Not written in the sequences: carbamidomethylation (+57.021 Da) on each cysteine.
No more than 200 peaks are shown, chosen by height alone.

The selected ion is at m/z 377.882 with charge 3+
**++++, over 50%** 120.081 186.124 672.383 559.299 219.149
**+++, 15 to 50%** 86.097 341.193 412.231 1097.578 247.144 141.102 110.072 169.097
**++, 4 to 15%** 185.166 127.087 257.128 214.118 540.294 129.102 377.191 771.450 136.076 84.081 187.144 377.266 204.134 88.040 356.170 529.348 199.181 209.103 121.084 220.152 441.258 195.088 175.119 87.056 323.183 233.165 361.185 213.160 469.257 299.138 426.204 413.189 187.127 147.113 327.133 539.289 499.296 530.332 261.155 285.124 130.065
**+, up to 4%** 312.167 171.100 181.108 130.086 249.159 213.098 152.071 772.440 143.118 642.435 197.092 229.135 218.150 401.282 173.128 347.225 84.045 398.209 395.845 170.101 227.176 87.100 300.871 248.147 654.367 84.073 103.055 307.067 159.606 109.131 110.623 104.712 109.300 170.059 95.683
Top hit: NVFVIFAHGK
Confidence: confident, 99%
Could also be: nothing close
Chemical formula: C55H82N14O12 | Monoisotopic mass: 1130.6237 Da | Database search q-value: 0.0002 | Species: Sordaria macrospora | Order not fixed by the main ion series: N1-V2
Labelled peaks: 120.081: F immonium | 186.124: a(2) | 672.383: y(6) | 559.299: y(5) | 219.149: VF-CO internal | 86.097: L/I immonium | 341.193: y(3) | 412.231: y(4) | 247.144: VF internal | 110.072: H immonium | 185.166: VI-CO internal | 214.118: b(2) | 129.102: y(1)-H2O | 771.450: y(7) | 84.081: K-NH3 immonium | 204.134: y(2) | 356.170: FAH internal | 209.103: AH internal | 121.084: F immonium isotope | 220.152: VF-CO internal isotope | 195.088: HG internal | 87.056: a(1) | 323.183: y(3)-H2O | 361.185: b(3) | 213.160: VI internal | 469.257: IFAH internal | 187.127: a(2) isotope | 147.113: y(1) | 171.100: y(3)²⁺ | 181.108: AH-CO internal | 130.086: y(1)-NH3 | 197.092: b(2)-NH3 | 87.100: L/I immonium isotope | 248.147: VF internal isotope

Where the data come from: Sampled organism(s): Sordaria macrospora. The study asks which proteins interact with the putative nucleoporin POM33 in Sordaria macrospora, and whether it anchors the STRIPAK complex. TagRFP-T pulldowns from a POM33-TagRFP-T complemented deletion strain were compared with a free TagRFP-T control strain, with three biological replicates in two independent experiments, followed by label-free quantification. Sample conditions: material: mycelium; medium: biomalt maize medium (BMM), liquid; time: 3 days growth; extract: anti-TagRFP-T pulldown, in-gel tryptic digest. Digested with trypsin. The experiment used Q Exactive HF as its mass spectrometer. Note that fragments of known charge are reported as if singly charged.